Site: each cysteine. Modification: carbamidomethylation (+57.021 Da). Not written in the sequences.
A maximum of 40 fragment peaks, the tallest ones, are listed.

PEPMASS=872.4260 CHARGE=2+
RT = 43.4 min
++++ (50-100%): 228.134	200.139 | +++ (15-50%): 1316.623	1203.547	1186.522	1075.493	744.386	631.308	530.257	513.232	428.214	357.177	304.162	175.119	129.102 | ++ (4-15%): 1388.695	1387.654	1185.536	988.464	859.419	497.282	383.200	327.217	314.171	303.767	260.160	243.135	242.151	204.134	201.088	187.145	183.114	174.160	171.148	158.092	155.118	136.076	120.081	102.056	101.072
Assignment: NIEALQSEDLTPEER (prob. 99%)
Error: +3.0 ppm; Matched intensity: 77%; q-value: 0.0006; From protein: Muscle-specific protein 300 kDa (Msp300, M9MRD1); Residues: 2057-2071; Protein's organism: Drosophila melanogaster; Observed mass: 1742.837 Da; Residues the ladder does not order: N1-I2, P12-E13
Assignments: y1+ = 175.119, y2+ = 304.162, y4+ = 530.257, y5+ = 631.308, y6+ = 744.386, y7+ = 859.419, y8+ = 988.464, y9+ = 1075.493, y10+ = 1203.547, y11+ = 1316.623, b2+ = 228.134, b3+ = 357.177, b4+ = 428.214, y1-NH3+ = 158.092, y4-NH3+ = 513.232, y10-H2O+ = 1185.536, y10-NH3+ = 1186.522, a2+ = 200.139, int EA = 201.088, int LQ = 242.151, int IE = 243.135, int IEA = 314.171, imm(Q) = 101.072, imm(E) = 102.056

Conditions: Taxonomy: Drosophila melanogaster. Sample details: extract: affinity pull-down. Digestion enzyme: trypsin. The mass spectrometer used was Q Exactive, with HCD as the fragmentation method.